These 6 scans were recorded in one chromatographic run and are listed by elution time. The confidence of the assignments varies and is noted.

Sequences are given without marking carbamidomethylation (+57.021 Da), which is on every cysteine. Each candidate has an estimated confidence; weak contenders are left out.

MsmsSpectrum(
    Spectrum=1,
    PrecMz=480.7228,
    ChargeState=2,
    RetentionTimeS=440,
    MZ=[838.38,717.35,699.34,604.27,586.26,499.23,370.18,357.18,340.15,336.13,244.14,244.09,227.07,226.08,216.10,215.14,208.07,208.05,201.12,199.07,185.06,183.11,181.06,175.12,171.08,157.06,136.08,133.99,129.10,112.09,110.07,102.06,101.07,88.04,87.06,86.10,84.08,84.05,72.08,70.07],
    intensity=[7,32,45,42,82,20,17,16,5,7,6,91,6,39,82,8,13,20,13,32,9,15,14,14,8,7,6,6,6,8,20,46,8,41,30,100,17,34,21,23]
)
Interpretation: NEIGGEGER (35%)
Precursor neutral mass: 959.431 Da
Assignments: 175.12 y1 +R; 604.27 y6; 717.35 y7 +I; 244.09 b2 +NE; 357.18 b3 +I; 586.26 y6-H2O; 699.34 y7-H2O; 226.08 b2-H2O; 227.07 b2-NH3; 340.15 b3-NH3; 87.06 a1; 216.10 a2; 84.05 imm. E-H2O; 86.10 imm. L/I; 102.06 imm. E; 112.09 imm. R-NH3

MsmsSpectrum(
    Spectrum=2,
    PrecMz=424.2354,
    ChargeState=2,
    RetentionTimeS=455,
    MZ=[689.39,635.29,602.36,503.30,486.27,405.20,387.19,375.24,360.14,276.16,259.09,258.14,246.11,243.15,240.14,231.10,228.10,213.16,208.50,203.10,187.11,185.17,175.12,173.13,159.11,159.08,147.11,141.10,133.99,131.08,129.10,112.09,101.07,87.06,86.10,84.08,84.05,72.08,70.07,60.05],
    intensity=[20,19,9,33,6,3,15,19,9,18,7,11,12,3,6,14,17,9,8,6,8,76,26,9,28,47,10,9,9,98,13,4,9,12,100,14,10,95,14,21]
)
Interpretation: SASVQTVR (99%)
PTMs: none
Calculated monoisotopic mass: 846.4559 Da
Mass error: +0.4 ppm
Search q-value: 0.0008
Precursor neutral mass: 846.456 Da
Assignments: 175.12 y1 +R; 375.24 y3 +TV; 503.30 y4 +Q; 602.36 y5 +V; 689.39 y6 +S; 159.08 b2 +SA; 246.11 b3 +S; 486.27 y4-NH3; 243.15 y4-H2O(2+); 228.10 b3-H2O; 60.05 a1; 131.08 a2; 159.11 internal SV-CO; 187.11 internal SV; 240.14 internal ASV-H2O; 258.14 internal ASV; 72.08 imm. V; 84.05 imm. Q-NH3; 101.07 imm. Q; 112.09 imm. R-NH3

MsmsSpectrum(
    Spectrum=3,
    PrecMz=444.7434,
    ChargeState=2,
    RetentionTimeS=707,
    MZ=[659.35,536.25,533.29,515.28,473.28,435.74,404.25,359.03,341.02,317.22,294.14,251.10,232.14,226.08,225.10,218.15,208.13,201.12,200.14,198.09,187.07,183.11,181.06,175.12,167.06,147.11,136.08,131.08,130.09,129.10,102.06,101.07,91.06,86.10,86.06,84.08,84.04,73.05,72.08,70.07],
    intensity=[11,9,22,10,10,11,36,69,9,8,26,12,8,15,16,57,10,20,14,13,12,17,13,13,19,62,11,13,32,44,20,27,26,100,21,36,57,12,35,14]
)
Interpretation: QNLESVAK (99%)
PTMs: none
Calculated monoisotopic mass: 887.4712 Da
Mass error: +1.1 ppm
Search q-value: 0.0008
Precursor neutral mass: 887.472 Da
Assignments: 147.11 y1 +K; 218.15 y2 +A; 317.22 y3 +V; 404.25 y4 +S; 533.29 y5 +E; 129.10 y1-H2O; 130.09 y1-NH3; 200.14 y2-H2O; 201.12 y2-NH3; 515.28 y5-H2O; 225.10 b2-H2O; 226.08 b2-NH3; 101.07 a1; 435.74 precursor-H2O(2+); 72.08 imm. V; 84.04 imm. E-H2O; 84.08 imm. K-NH3; 86.10 imm. L/I; 102.06 imm. E

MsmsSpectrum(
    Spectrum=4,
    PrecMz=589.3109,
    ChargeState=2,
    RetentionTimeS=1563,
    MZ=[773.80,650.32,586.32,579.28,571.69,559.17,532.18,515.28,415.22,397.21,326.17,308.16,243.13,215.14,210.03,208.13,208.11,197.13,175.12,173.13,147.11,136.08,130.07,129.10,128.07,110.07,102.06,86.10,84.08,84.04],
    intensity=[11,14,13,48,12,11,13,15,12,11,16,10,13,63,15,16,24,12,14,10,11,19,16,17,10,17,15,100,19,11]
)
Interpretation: not identified
Precursor neutral mass: 1176.607 Da

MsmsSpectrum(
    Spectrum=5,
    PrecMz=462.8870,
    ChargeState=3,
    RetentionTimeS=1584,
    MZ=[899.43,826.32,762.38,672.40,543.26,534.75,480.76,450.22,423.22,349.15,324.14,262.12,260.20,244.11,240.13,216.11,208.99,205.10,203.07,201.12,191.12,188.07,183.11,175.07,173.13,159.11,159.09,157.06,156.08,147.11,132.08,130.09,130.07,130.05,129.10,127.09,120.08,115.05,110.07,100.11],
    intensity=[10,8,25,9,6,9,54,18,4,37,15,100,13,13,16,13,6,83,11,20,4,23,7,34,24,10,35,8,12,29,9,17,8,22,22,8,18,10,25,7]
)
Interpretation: DSVWHGCGEVLK (99%)
PTMs: only the fixed ones
Calculated monoisotopic mass: 1385.6398 Da
Mass error: -0.4 ppm
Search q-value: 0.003
Precursor neutral mass: 1385.639 Da
Assignments: 147.11 y1 +K; 260.20 y2 +L; 762.38 y7; 899.43 y8 +H; 450.22 y8(2+); 543.26 y9(2+) +W; 203.07 b2 +DS; 129.10 y1-H2O; 130.09 y1-NH3; 534.75 y9-NH3(2+); 175.07 a2; 423.22 internal VWH; 110.07 imm. H; 159.09 imm. W

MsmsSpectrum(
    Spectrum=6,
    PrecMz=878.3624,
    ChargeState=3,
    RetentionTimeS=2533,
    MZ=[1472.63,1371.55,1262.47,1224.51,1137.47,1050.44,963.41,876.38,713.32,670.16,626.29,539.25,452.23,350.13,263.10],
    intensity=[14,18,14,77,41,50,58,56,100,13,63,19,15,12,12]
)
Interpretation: GSFDATGSGFSM(ox)TFSSSSYSSSGYGR (90%)
PTMs: oxidation on M12
Calculated monoisotopic mass: 2632.0660 Da
Mass error: -0.2 ppm
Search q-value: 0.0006
Precursor neutral mass: 2632.065 Da
Assignments: 452.23 y4; 539.25 y5 +S; 626.29 y6 +S; 713.32 y7 +S; 876.38 y8 +Y; 963.41 y9 +S; 1050.44 y10 +S; 1137.47 y11 +S; 1224.51 y12 +S; 1472.63 y14 +TF; 350.13 internal SFD

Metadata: Species sampled: Homo sapiens. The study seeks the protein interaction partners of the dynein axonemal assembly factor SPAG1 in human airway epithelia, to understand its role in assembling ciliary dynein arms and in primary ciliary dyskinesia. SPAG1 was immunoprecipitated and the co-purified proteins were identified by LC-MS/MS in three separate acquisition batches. The protease here was trypsin. Fragment spectra were generated by HCD and measured on Q Exactive HF.